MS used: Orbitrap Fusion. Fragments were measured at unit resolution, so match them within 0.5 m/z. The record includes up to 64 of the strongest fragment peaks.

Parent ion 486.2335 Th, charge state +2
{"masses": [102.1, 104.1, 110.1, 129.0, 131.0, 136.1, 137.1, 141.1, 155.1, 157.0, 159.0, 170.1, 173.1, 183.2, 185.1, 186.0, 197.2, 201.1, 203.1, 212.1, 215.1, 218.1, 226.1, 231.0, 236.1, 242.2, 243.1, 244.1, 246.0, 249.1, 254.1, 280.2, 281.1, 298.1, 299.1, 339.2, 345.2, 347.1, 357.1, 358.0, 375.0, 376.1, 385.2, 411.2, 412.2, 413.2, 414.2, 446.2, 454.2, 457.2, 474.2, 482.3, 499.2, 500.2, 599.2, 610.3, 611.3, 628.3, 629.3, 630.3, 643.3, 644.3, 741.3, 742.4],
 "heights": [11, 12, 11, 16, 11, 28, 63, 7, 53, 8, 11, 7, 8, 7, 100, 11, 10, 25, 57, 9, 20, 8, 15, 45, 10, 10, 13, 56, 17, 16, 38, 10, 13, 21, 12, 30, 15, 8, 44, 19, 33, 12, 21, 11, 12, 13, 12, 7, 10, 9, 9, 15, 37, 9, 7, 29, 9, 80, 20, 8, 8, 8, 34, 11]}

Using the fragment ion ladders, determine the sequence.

The precursor at m/z 486.2335, charge 2+, has a neutral mass of 970.452 Da.

Stepping through the y ions from the C-terminus, beginning from water plus a proton (19.018):
y(n) 155.1: +136.1 = unidentified residues
y(n) 254.1: +99.0 = V
y(n) 385.2: +131.1 = M
y(n) 499.2: +114.0 = N
y(n) 628.3: +129.1 = E
y(n) 741.3: +113.0 = L/I
Delta mass, final y ion to intact peptide (MH+): 230.2 = a mass that would fit D + D, or E + T, or M + V

Sequence with mass gaps: {230.2}LENMV{136.1}. L stands for leucine or isoleucine, which have the same mass.

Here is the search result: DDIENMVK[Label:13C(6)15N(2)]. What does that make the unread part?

- DD: calculated 230.054, observed 230.2
- K[Label:13C(6)15N(2)]: calculated 136.109, observed 136.1
The peptide's calculated mass is 970.452 Da.

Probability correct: 99%
Fragment ions: 155.1 = y1+ +K[Label:13C(6)15N(2)]; 254.1 = y2+ +V; 385.2 = y3+ +M; 499.2 = y4+ +N; 628.3 = y5+ +E; 741.3 = y6+ +I; 231.0 = b2+ +DD; 137.1 = y1-H2O+; 236.1 = y2-H2O+; 203.1 = a2+; 104.1 = imm. M; 500.2 = y4+ isotope; 629.3 = y5+ isotope; 742.4 = y6+ isotope